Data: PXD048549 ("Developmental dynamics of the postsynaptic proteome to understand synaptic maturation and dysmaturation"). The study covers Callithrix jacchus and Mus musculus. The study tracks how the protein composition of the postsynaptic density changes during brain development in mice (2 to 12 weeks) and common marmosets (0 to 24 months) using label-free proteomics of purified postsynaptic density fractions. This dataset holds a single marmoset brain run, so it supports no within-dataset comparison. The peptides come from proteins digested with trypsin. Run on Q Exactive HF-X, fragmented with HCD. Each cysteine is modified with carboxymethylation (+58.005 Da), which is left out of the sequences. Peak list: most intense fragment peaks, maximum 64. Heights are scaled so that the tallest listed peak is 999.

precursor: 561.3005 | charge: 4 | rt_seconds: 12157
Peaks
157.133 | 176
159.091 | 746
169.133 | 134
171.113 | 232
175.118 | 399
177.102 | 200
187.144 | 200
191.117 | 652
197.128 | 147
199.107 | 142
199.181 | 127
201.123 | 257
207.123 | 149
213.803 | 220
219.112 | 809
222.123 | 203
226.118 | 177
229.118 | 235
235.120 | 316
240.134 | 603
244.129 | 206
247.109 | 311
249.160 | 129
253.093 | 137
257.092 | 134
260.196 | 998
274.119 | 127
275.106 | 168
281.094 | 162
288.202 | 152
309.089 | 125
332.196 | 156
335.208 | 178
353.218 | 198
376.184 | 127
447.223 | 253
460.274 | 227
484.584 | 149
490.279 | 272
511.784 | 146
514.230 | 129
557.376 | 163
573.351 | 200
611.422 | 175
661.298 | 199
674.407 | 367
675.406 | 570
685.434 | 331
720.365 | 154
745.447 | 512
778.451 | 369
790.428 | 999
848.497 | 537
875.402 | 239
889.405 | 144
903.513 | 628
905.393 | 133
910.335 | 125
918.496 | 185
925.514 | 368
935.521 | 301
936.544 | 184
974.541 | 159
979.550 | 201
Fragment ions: y2 (260.196); y4 (460.274); y5 (573.351); y6 (674.407); y7 (745.447); y9 (979.550); y9^2+ (490.279); y4-17^2+ (222.123); b2-18 (240.134); b3-18 (353.218); b4-18 (514.230); b5-18 (661.298); b7-18 (889.405); internal FLD (376.184)
Call: EKLCFLDKVEPHATIAEIK, fairly confident, 90%
Modified residues: only the fixed ones
Molecular formula: C101H164N24O31S
Calculated mass: 2241.1715 Da
Mass error: +0.6 ppm
Share of listed intensity explained: 25%
Backbone bonds with an ion: 6 of 18
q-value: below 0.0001
From protein: Very-long-chain enoyl-CoA reductase (TECR, F7IHS7)